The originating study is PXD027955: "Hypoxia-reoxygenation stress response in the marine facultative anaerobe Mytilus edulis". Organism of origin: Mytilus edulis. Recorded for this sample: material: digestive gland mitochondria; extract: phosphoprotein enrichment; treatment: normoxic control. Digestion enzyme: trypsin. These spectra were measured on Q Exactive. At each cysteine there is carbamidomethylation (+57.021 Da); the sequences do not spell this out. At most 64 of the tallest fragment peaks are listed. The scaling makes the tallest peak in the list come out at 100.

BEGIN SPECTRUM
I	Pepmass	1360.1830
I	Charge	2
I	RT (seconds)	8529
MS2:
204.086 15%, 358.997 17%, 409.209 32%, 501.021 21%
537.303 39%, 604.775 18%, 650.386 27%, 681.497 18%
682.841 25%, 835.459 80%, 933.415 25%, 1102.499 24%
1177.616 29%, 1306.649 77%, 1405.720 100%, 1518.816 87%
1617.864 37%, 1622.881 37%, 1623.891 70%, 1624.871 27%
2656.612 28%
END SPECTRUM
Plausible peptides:
#1 ELTTVDEENAVIVENLDGQINLYK, very likely
Modified residues: none; Formula: C118H191N29O44; Matched intensity: 60%; Bonds covered: 8 of 23; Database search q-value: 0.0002; From protein: ATPeF0D (MEDL_6716, A0A8S3Q7P2); Precursor neutral mass: 2718.351 Da; Residues whose order the peaks leave open: E1-A10, N15-D17, G18-Q19, N21-K24
Assigned peaks:
- 537.30: y4
- 650.39: y5
- 835.46: y7
- 1102.50: b10
- 1177.62: y10
- 1306.65: y11
- 1405.72: y12
- 1518.82: y13
- 1617.86: y14